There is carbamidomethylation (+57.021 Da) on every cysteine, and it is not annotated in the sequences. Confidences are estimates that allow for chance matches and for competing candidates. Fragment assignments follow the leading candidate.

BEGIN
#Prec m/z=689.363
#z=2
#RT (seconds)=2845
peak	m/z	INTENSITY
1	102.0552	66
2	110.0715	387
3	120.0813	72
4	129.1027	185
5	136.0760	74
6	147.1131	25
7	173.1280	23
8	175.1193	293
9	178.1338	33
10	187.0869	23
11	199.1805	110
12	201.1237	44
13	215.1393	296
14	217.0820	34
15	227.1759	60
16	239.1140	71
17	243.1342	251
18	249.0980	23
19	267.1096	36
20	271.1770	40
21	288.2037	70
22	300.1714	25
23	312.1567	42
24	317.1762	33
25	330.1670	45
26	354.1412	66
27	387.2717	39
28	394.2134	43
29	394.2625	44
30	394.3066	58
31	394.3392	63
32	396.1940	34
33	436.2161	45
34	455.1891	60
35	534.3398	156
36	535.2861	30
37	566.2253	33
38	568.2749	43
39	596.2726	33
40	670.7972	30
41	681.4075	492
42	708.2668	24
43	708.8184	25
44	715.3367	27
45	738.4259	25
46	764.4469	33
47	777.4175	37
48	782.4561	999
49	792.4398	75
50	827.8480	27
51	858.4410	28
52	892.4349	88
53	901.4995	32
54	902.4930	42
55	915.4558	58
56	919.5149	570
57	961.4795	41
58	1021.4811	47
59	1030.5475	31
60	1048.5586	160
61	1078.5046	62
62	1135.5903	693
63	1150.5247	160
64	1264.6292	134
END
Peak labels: 175.1193 -> y1 | 288.2037 -> y2 | 387.2717 -> y3 | 534.3398 -> y4 | 681.4075 -> y5 | 782.4561 -> y6 | 919.5149 -> y7 | 1048.5586 -> y8 | 1135.5903 -> y9 | 1264.6292 -> y10 | 243.1342 -> b2 | 330.1670 -> b3 | 596.2726 -> b5 | 271.1770 -> y2-NH3 | 764.4469 -> y6-H2O | 901.4995 -> y7-H2O | 902.4930 -> y7-NH3 | 1030.5475 -> y8-H2O | 312.1567 -> b3-H2O | 215.1393 -> a2 | 568.2749 -> a5 | 217.0820 -> internal ES | 239.1140 -> internal HT | 249.0980 -> internal EH-H2O | 267.1096 -> internal EH | 354.1412 -> internal SEH | 394.2134 -> internal FFV | 396.1940 -> internal TFF | 455.1891 -> internal SEHT | 102.0552 -> immonium E | 110.0715 -> immonium H | 120.0813 -> immonium F
Proposed peptide: IESEHTFFVIR [secure, 99%]
Mods: none

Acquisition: Organism of origin: Schistosoma mansoni. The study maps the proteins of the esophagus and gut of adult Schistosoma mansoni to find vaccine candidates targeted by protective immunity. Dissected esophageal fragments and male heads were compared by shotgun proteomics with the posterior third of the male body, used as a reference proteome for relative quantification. The sample was digested using trypsin.